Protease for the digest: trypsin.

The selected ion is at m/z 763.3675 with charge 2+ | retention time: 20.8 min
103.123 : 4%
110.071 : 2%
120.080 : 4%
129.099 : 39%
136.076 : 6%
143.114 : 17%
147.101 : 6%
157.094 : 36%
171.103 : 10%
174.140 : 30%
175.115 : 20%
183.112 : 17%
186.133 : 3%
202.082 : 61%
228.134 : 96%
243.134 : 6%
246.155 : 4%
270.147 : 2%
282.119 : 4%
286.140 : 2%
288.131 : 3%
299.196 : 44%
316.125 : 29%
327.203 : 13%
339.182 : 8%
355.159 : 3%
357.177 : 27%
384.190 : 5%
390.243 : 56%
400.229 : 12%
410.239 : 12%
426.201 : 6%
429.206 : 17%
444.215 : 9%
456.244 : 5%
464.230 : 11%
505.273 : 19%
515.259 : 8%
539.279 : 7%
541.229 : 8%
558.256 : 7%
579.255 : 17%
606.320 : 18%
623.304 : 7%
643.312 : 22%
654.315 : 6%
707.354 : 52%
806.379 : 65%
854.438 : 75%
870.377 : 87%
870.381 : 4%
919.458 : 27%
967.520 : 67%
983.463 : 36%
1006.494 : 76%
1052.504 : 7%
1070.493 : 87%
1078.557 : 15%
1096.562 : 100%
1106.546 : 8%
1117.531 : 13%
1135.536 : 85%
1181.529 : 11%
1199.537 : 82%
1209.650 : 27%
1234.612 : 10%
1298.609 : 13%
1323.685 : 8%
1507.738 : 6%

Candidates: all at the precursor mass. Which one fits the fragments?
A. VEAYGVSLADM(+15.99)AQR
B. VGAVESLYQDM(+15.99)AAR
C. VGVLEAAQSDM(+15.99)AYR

Option B: VGAVESLYQDM(+15.99)AAR.

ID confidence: very high, 99%
Peak assignments: 136.076 immonium Y; 228.134 b3; 246.155 y2; 327.203 b4; 357.177 internal-GAVE; 400.229 y4-64; 456.244 b5; 464.230 y4; 515.259 y5-64; 579.255 y5; 643.312 y6-64; 806.379 y7-64; 870.377 y7; 919.458 y8-64; 983.463 y8; 1006.494 y9-64; 1070.493 y9; 1135.536 y10-64; 1181.529 y10-18; 1199.537 y10; 1234.612 y11-64; 1298.609 y11